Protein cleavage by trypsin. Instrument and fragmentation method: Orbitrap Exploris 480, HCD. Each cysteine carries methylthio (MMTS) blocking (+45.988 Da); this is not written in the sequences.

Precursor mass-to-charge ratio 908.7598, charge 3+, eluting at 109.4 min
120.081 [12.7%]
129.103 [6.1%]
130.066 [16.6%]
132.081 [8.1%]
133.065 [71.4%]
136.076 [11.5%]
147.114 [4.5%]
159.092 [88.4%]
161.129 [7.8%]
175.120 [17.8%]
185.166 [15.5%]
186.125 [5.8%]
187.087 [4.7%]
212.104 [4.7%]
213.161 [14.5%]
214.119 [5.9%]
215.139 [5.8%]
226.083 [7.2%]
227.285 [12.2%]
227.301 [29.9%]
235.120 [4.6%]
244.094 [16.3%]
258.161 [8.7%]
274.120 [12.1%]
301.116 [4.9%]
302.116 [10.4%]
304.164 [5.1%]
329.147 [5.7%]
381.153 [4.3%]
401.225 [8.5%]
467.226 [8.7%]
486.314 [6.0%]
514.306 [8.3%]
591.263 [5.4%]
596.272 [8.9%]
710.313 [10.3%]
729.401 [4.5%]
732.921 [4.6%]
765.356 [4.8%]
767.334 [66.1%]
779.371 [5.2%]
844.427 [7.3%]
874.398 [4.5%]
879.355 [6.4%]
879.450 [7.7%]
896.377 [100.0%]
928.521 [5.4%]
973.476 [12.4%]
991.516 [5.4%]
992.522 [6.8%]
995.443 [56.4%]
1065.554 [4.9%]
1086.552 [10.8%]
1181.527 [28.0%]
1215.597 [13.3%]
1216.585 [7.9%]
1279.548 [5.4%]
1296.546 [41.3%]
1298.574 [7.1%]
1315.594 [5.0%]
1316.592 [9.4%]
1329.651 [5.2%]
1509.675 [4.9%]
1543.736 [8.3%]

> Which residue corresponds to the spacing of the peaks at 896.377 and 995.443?
It works out to 99.066, which fits valine (V) (residue mass 99.068).

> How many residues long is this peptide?
Length: 23 residues.

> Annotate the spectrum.
y1 at 175.120; y2 at 304.164; y3 at 467.226; y4 at 596.272; y5 at 710.313; y6 at 767.334; y7 at 896.377; y8 at 995.443; y9 at 1181.527; y9++ at 591.263; y10 at 1296.546; y12 at 1509.675; b2 at 213.161; b4 at 401.225; b5 at 514.306; b7 at 729.401; b8 at 844.427; b9 at 973.476; b10 at 1086.552; b11 at 1215.597; b12 at 1329.651; b14 at 1543.736; y7-NH3 at 879.355; a2 at 185.166; a5 at 486.314; int NV-CO at 186.125; int NV at 214.119; int LT at 215.139; int EN-H2O at 226.083; int EN at 244.094; int DW-CO at 274.120; int EGN at 301.116; int DW at 302.116; int NVD at 329.147; imm Y at 136.076; imm W at 159.092

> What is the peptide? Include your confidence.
{"VLMGLTNDELENVDWVEGNEYER": "90%"}

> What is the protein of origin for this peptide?
AIG2-like protein B (AIG2LB, Q9FIX1), residues 67 to 89 (shared; other genes: 3).